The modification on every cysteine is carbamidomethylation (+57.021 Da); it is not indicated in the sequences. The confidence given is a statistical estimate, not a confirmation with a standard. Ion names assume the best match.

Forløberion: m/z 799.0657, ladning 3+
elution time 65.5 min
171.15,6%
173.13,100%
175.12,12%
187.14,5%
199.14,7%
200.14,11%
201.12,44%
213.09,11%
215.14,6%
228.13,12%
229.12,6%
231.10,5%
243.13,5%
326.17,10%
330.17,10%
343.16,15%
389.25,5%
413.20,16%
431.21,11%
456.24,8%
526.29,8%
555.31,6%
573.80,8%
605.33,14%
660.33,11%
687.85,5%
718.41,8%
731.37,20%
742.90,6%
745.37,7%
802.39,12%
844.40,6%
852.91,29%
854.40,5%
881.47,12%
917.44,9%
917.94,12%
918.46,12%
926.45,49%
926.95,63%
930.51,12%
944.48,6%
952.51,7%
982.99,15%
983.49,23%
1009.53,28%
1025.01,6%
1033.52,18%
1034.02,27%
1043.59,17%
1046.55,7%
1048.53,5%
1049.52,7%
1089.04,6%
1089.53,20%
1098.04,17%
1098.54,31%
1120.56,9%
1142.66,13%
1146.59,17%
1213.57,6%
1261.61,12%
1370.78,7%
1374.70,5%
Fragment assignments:
175.12 y1
389.25 y3
605.33 y5
718.41 y6
881.47 y7
952.51 y8
1009.53 y9
1146.59 y10
573.80 y10++
1261.61 y11
1374.70 y12
687.85 y12++
745.37 y13++
802.39 y14++
852.91 y15++
926.45 y16++
982.99 y17++
1033.52 y18++
1098.04 y19++
201.12 b2
330.17 b3
431.21 b4
844.40 y15-NH3++
917.44 y16-H2O++
917.94 y16-NH3++
1025.01 y18-NH3++
1089.04 y19-H2O++
1089.53 y19-NH3++
413.20 b4-H2O
526.29 b5-H2O
173.13 a2
187.14 int TL-CO
213.09 int ET-H2O
215.14 int TL
229.12 int DL
231.10 int ET
243.13 int IE
926.95 y16++ iso1
983.49 y17++ iso1
1034.02 y18++ iso1
1098.54 y19++ iso1
Top hit: SIETLFTNDLDHGAYISETLR
Match confidence: confident, 99%
Not ruled out: n/a
Modifications: none
Error: +2.1 ppm
Explained intensity: 76%
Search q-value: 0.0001
From protein: DNA-directed RNA polymerase subunit beta (rpoB, Q7N9A4)
Location: 332-352
Protein's organism: Photorhabdus laumondii
Neutral mass: 2394.175 Da
Likely also present: NIDIVIMPLSAGAGVK (2+), giving b2 228.13, b3 343.16, b4 456.24, b5 555.31, y10 930.51, y11 1043.59, y12 1142.66, y14 1370.78

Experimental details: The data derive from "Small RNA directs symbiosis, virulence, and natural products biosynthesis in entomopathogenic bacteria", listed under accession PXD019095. In terms of species, the sample is from Photorhabdus laumondii. Peptides were generated by digestion with trypsin. Acquisition instrument: Q Exactive.